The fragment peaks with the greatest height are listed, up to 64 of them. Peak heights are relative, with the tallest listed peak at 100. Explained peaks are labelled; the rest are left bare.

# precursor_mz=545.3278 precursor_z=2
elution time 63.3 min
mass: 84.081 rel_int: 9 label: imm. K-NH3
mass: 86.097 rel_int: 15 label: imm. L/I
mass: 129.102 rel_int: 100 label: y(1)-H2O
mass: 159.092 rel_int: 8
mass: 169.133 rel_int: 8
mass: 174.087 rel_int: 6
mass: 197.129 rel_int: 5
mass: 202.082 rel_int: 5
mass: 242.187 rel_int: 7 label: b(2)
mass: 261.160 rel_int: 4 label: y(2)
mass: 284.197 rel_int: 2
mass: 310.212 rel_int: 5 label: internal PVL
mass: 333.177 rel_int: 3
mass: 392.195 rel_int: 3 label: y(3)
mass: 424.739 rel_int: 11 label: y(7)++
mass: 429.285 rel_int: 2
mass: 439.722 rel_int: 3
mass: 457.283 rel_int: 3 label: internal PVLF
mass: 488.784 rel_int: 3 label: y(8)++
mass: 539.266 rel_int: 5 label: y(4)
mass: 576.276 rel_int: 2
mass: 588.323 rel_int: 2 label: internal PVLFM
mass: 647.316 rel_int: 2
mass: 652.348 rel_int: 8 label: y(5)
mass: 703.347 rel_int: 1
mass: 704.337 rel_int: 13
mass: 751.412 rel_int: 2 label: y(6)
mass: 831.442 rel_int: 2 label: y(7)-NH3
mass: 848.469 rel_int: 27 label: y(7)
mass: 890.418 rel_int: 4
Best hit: IKPVLFMNK, confident
Chemical formula: C52H88N12O11S
Error: -0.5 ppm
Matched intensity: 77%
Backbone bonds with an ion: 7 of 8
Source protein: Elongation factor 2 (eef-2, P29691)
Species: Caenorhabditis elegans
Residues whose order the peaks leave open: N8-K9

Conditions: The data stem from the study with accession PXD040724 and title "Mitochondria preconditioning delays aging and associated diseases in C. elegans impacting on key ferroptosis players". The specimen is from Caenorhabditis elegans. Conditions of this sample: material: whole worms; extract: tryptic digest of worm lysate. The sample was digested using trypsin. Data acquired on Q Exactive.